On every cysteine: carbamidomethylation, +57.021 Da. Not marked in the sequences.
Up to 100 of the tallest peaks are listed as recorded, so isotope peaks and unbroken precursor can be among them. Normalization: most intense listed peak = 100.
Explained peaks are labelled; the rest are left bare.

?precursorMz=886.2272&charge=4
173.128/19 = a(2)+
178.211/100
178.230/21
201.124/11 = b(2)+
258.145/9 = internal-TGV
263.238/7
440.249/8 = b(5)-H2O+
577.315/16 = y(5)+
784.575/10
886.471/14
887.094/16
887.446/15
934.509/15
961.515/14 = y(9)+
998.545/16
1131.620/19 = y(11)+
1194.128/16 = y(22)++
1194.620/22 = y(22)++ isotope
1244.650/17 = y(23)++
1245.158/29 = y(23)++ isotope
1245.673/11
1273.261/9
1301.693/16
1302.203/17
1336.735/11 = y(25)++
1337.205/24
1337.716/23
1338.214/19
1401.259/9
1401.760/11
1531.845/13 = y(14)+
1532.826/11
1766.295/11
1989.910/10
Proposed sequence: SLTGVVNAQALTSAFSPHTKPW[Trp->Kynurenin]IGLAEALGTLMR, probability 35%

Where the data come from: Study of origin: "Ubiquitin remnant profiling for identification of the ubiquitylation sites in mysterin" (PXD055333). The sample was prepared from Homo sapiens. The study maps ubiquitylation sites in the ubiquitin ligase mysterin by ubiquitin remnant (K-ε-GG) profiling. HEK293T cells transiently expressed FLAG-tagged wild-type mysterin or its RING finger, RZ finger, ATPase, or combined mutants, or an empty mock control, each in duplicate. Sample conditions: strain: HEK293T; material: cells; genotype: mysterin RING finger and RZ finger mutant (H4014N/H4509A) overexpression; extract: K-ε-GG ubiquitin remnant peptide enrichment. The digesting enzyme was trypsin. Setup: Orbitrap Fusion Lumos, HCD.